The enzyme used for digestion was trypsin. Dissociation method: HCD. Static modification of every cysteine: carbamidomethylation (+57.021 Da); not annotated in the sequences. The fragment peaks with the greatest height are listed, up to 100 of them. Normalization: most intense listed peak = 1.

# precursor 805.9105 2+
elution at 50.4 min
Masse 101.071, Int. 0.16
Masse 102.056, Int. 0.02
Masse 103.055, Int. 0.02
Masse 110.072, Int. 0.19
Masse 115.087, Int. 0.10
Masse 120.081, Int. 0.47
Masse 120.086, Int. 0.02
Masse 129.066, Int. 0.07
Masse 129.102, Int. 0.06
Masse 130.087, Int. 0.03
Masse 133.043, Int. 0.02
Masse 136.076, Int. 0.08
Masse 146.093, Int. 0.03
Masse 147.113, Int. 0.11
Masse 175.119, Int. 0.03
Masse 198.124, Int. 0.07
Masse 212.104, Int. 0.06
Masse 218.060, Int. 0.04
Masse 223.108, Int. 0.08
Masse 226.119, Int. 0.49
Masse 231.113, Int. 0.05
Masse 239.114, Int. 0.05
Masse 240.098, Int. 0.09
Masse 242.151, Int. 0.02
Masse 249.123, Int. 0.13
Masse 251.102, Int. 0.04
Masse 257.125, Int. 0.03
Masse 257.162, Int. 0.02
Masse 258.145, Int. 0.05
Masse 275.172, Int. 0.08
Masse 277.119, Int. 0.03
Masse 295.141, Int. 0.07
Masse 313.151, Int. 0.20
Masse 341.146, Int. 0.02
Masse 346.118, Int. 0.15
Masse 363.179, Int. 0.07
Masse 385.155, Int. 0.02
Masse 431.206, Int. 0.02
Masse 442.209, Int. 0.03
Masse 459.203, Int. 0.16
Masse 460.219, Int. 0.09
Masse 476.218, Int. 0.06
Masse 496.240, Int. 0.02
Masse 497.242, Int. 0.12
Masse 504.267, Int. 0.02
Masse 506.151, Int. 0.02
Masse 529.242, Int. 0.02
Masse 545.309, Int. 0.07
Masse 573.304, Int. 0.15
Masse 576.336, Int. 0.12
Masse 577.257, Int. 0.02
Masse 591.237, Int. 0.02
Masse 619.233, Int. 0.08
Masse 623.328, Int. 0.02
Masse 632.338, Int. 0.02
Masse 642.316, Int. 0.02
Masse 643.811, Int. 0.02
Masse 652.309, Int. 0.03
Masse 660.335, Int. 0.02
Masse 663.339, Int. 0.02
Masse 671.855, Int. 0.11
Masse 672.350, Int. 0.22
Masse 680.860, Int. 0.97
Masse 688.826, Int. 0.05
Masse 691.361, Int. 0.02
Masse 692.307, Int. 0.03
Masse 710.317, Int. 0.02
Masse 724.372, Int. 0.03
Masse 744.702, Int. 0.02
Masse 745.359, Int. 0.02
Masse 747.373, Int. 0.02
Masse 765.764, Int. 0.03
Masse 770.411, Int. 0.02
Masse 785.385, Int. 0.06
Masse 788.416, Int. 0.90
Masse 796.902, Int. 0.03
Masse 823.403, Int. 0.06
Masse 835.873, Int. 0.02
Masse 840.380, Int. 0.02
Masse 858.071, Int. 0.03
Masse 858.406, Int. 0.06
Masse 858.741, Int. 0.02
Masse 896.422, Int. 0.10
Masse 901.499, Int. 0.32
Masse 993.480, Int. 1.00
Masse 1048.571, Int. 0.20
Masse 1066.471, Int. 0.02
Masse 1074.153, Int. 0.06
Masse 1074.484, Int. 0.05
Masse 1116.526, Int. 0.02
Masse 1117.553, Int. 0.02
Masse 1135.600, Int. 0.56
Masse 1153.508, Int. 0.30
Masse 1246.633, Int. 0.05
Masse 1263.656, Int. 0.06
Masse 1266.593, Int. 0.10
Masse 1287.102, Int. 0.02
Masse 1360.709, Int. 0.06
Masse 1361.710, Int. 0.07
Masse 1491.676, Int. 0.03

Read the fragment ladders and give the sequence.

Precursor neutral mass is 1609.806 Da (m/z 805.9105, charge state 2+).

y ions, from the C-terminus, starting at water plus a proton (19.018):
y1 147.113: +128.095 = K
y2 275.172: +128.059 = Q
y 576.336: +301.164 = a gap, not read here
y 691.361: +115.025 = D
y 788.416: +97.055 = P
y 901.499: +113.083 = L/I
y 1048.571: +147.072 = F
y 1135.600: +87.029 = S
y 1263.656: +128.056 = Q
y 1360.709: +97.053 = P
Difference between MH+ and the last y ion: 250.10 = a gap that could be S + Y

b series, read from the N-terminus, starting from a proton (1.007):
b2 251.102: +250.095 = a gap that could be S + Y
b4 476.218: +225.116 = a gap that could be P + Q
b6 710.317: +234.099 = a gap that could be A + Y, or F + S, or H + P
b7 823.403: +113.086 = L/I

So far the sequence reads <250.095>PQSFLPD<301.164>QK, with masses in place of the unread parts. I and L are not distinguished.

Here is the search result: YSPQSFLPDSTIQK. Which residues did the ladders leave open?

YS accounts for the 250.095 gap (calc. 250.095).
STI accounts for the 301.164 gap (calc. 301.164).
Calculated mass 1609.799 Da; observed 1609.806 Da.

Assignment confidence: 0.99
Fragment annotation:
147.113,y1
275.172,y2
576.336,y5
691.361,y6
788.416,y7
901.499,y8
1048.571,y9
1135.600,y10
1263.656,y11
632.338,y11(2+)
1360.709,y12
680.860,y12(2+)
724.372,y13(2+)
251.102,b2
476.218,b4
710.317,b6
823.403,b7
129.102,y1-H2O
130.087,y1-NH3
257.162,y2-H2O
258.145,y2-NH3
770.411,y7-H2O
1246.633,y11-NH3
623.328,y11-H2O(2+)
671.855,y12-H2O(2+)
672.350,y12-NH3(2+)
692.307,b6-H2O
223.108,a2
796.902,parent-H2O(2+)
198.124,PQ-CO internal
226.119,PQ internal
242.151,IQ internal
295.141,SPQ-H2O internal
313.151,SPQ internal
460.219,PQSF internal
573.304,PQSFL internal
101.071,immonium Q
120.081,immonium F
136.076,immonium Y
1361.710,y12+i